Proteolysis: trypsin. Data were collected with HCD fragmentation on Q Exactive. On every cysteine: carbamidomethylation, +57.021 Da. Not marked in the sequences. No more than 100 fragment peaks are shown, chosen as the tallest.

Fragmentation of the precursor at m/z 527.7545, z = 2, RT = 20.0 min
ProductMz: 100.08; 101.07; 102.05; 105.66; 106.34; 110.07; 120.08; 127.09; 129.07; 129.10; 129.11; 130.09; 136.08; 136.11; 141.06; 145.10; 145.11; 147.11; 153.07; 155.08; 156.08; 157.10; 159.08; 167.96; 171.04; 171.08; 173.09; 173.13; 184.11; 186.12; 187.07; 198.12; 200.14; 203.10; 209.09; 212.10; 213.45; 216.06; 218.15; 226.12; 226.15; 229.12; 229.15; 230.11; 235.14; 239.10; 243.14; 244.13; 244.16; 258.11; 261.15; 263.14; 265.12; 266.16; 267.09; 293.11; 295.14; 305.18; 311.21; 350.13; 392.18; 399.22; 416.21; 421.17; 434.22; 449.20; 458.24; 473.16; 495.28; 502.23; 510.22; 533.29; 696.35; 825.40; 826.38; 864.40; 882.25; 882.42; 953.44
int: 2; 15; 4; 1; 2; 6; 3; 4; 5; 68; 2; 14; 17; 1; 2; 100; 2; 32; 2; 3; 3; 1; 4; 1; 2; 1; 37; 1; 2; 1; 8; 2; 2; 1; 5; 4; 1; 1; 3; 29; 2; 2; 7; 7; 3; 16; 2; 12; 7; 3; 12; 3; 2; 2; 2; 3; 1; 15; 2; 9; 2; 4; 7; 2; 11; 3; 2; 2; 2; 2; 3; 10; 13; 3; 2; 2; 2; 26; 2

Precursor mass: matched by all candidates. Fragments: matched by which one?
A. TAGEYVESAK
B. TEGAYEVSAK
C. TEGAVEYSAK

Choice A, TAGEYVESAK. b and y ions matched: 11 for A, 6 for B and 5 for C.

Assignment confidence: firm, 99%
Ion assignments:
internal AG-CO: 101.07
immonium E: 102.05
internal AG: 129.07
y1-H2O: 129.10
y1-NH3: 130.09
immonium Y: 136.08
internal SA-H2O: 141.06
a2: 145.10
y1: 147.11
b2-H2O: 155.08
internal SA: 159.08
b2: 173.09
internal GE: 187.07
y2-H2O: 200.14
b3-H2O: 212.10
y2: 218.15
internal VE: 229.12
b3: 230.11
internal YV-CO: 235.14
internal AGE: 258.11
internal YV: 263.14
internal EY-CO: 265.12
internal EY: 293.11
y3: 305.18
internal GEY: 350.13
internal EYV: 392.18
y4-H2O: 416.21
internal AGEY: 421.17
y4: 434.22
internal GEYV: 449.20
y5: 533.29
y6: 696.35
y7: 825.40
y8-H2O: 864.40
y8: 882.42
y9: 953.44